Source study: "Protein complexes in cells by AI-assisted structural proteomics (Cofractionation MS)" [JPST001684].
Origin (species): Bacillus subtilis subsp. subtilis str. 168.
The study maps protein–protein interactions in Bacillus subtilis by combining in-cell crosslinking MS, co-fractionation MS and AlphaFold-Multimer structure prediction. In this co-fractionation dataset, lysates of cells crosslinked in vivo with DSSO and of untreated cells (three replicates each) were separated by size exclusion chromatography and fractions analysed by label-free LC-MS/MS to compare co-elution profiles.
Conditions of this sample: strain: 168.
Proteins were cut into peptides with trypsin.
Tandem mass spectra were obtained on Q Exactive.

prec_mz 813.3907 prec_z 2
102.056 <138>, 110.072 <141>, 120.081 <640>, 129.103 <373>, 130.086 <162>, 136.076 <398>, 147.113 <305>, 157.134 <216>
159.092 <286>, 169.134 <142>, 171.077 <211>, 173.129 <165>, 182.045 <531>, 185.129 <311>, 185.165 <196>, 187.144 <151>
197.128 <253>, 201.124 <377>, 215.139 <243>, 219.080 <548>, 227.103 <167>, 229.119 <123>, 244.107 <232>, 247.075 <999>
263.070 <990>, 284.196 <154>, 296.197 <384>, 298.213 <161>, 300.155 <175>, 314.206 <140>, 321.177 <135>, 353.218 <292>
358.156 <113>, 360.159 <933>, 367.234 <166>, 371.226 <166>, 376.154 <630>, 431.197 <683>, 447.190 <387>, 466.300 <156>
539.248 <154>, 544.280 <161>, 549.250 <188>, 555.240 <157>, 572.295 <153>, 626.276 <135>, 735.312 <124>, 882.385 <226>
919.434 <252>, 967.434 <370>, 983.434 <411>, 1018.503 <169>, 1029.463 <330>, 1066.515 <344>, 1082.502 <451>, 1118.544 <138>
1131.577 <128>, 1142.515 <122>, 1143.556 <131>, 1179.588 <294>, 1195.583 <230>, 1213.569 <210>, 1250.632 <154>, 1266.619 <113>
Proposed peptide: DMLALVDELASM[Oxidation]SSK
Probability correct: 99%
Mods: oxidation on M12; Bond coverage: 9 of 14; Protein match: NADH dehydrogenase (ahpF, P42974); Taxon: Bacillus subtilis; Stretches of unproven order: D1-M2, D7-L9, S11-M12
Ion assignments:
102.056 <138> (imm(E)), 110.072 <141> (unknown), 120.081 <640> (unknown), 129.103 <373> (y1-H2O), 130.086 <162> (y1-NH3), 136.076 <398> (unknown), 147.113 <305> (y1), 157.134 <216> (unknown)
159.092 <286> (unknown), 169.134 <142> (unknown), 171.077 <211> (unknown), 173.129 <165> (unknown), 182.045 <531> (unknown), 185.129 <311> (unknown), 185.165 <196> (unknown), 187.144 <151> (unknown)
197.128 <253> (unknown), 201.124 <377> (unknown), 215.139 <243> (unknown), 219.080 <548> (a2), 227.103 <167> (unknown), 229.119 <123> (unknown), 244.107 <232> (unknown), 247.075 <999> (b2)
263.070 <990> (unknown), 284.196 <154> (internal-ALV), 296.197 <384> (unknown), 298.213 <161> (internal-LAL), 300.155 <175> (unknown), 314.206 <140> (unknown), 321.177 <135> (y3), 353.218 <292> (unknown)
358.156 <113> (unknown), 360.159 <933> (b3), 367.234 <166> (unknown), 371.226 <166> (unknown), 376.154 <630> (unknown), 431.197 <683> (b4), 447.190 <387> (unknown), 466.300 <156> (unknown)
539.248 <154> (unknown), 544.280 <161> (b5), 549.250 <188> (unknown), 555.240 <157> (y5), 572.295 <153> (unknown), 626.276 <135> (y6), 735.312 <124> (unknown), 882.385 <226> (unknown)
919.434 <252> (y9-CH4SO), 967.434 <370> (unknown), 983.434 <411> (y9), 1018.503 <169> (y10-CH4SO), 1029.463 <330> (unknown), 1066.515 <344> (unknown), 1082.502 <451> (y10), 1118.544 <138> (unknown)
1131.577 <128> (unknown), 1142.515 <122> (unknown), 1143.556 <131> (unknown), 1179.588 <294> (unknown), 1195.583 <230> (y11), 1213.569 <210> (unknown), 1250.632 <154> (unknown), 1266.619 <113> (y12)